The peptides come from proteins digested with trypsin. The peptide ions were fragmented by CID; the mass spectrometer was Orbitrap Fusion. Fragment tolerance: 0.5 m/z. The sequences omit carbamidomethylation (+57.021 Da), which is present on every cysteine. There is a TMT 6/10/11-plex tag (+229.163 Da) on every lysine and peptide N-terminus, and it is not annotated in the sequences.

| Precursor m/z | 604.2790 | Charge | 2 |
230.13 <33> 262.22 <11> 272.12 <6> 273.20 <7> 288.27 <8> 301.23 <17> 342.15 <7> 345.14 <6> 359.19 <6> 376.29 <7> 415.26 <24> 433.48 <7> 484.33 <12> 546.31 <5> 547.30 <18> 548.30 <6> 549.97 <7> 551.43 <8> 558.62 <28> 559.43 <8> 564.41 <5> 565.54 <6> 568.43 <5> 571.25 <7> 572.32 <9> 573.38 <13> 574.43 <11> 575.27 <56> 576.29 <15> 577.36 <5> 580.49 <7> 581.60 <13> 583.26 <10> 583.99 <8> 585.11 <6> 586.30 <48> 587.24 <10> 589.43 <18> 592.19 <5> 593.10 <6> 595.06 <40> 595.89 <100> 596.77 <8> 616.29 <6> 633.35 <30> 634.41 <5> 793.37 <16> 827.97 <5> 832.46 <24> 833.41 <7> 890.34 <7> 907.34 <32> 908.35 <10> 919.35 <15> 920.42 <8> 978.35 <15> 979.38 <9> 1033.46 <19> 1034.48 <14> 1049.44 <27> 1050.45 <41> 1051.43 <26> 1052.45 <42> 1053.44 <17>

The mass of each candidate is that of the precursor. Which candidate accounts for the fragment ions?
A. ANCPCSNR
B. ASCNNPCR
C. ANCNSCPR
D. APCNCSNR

Best fit: A

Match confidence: firm, 99%
Peak identities: 376.29: y3, 633.35: y5, 793.37: y6, 907.34: y7, 301.23: b1, 415.26: b2, 575.27: b3, 832.46: b5, 919.35: b6, 1033.46: b7, 272.12: y2-NH3, 359.19: y3-NH3, 616.29: y5-NH3, 890.34: y7-NH3, 273.20: a1, 547.30: a3, 595.06: precursor-H2O 2+, 576.29: b3 isotope, 634.41: y5 isotope, 833.41: b5 isotope, 908.35: y7 isotope, 920.42: b6 isotope, 1034.48: b7 isotope